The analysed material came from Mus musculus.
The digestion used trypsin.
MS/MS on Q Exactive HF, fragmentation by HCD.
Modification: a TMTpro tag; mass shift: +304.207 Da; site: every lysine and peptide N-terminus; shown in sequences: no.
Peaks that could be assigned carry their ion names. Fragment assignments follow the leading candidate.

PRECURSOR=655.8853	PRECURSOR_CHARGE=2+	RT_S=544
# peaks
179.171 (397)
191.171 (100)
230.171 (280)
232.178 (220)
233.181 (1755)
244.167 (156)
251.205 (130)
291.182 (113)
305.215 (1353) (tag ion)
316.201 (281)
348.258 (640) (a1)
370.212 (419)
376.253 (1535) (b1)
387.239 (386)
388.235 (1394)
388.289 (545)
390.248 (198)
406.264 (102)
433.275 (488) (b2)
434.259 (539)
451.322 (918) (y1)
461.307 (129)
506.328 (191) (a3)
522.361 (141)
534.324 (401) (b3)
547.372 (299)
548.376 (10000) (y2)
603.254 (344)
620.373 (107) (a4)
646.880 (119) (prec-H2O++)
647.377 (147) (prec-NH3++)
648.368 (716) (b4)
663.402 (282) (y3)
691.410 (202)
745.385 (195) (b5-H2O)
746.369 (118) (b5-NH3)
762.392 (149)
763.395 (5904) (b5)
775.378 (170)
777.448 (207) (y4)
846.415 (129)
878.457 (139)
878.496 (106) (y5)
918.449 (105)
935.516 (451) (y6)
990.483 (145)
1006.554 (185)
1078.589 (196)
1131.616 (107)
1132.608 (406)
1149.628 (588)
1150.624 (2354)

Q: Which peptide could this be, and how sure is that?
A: AGTNDPK
Match probability: 0.99